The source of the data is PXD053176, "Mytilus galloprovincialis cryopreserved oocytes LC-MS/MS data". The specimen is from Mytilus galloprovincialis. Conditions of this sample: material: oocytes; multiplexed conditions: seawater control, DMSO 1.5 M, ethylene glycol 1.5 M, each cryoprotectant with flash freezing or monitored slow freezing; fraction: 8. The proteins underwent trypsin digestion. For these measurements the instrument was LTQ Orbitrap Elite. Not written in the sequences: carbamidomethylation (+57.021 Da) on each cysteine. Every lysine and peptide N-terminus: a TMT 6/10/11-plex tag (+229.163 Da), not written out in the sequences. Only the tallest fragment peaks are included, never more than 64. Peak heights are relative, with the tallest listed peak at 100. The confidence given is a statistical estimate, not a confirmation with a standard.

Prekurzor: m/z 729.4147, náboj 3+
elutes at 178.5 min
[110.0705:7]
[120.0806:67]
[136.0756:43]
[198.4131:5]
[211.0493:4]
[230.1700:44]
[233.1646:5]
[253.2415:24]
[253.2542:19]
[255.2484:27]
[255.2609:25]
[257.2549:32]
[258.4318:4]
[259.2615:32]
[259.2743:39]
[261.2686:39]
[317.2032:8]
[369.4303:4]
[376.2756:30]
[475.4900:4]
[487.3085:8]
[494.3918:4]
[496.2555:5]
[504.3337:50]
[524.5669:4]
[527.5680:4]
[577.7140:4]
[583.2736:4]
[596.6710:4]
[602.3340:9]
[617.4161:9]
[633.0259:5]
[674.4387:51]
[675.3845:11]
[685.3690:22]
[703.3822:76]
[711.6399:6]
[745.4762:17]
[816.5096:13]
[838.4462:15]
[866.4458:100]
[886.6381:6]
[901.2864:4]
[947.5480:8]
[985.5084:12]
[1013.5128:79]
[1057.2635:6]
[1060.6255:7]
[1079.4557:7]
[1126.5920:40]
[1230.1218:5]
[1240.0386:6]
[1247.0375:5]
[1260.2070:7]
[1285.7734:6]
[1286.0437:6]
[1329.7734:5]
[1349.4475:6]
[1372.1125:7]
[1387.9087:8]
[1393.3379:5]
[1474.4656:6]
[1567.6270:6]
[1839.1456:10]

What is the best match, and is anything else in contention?
  SPTSTYFLLMAAGIQK (confidence 0.99)

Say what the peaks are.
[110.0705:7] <none>
[120.0806:67] <imm. F>
[136.0756:43] <imm. Y>
[198.4131:5] <none>
[211.0493:4] <none>
[230.1700:44] <intact tag>
[233.1646:5] <none>
[253.2415:24] <none>
[253.2542:19] <none>
[255.2484:27] <none>
[255.2609:25] <none>
[257.2549:32] <none>
[258.4318:4] <none>
[259.2615:32] <none>
[259.2743:39] <none>
[261.2686:39] <none>
[317.2032:8] <b1+>
[369.4303:4] <none>
[376.2756:30] <y1+>
[475.4900:4] <none>
[487.3085:8] <a3+>
[494.3918:4] <none>
[496.2555:5] <none>
[504.3337:50] <y2+>
[524.5669:4] <none>
[527.5680:4] <none>
[577.7140:4] <none>
[583.2736:4] <none>
[596.6710:4] <none>
[602.3340:9] <b4+>
[617.4161:9] <y3+>
[633.0259:5] <none>
[674.4387:51] <y4+>
[675.3845:11] <a5+>
[685.3690:22] <b5-H2O+>
[703.3822:76] <b5+>
[711.6399:6] <none>
[745.4762:17] <y5+>
[816.5096:13] <y6+>
[838.4462:15] <a6+>
[866.4458:100] <b6+>
[886.6381:6] <none>
[901.2864:4] <none>
[947.5480:8] <y7+>
[985.5084:12] <none>
[1013.5128:79] <b7+>
[1057.2635:6] <none>
[1060.6255:7] <none>
[1079.4557:7] <none>
[1126.5920:40] <b8+>
[1230.1218:5] <none>
[1240.0386:6] <none>
[1247.0375:5] <none>
[1260.2070:7] <none>
[1285.7734:6] <none>
[1286.0437:6] <none>
[1329.7734:5] <none>
[1349.4475:6] <none>
[1372.1125:7] <none>
[1387.9087:8] <none>
[1393.3379:5] <none>
[1474.4656:6] <none>
[1567.6270:6] <none>
[1839.1456:10] <none>

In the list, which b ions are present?
b1, b4, b5, b6, b7 and b8.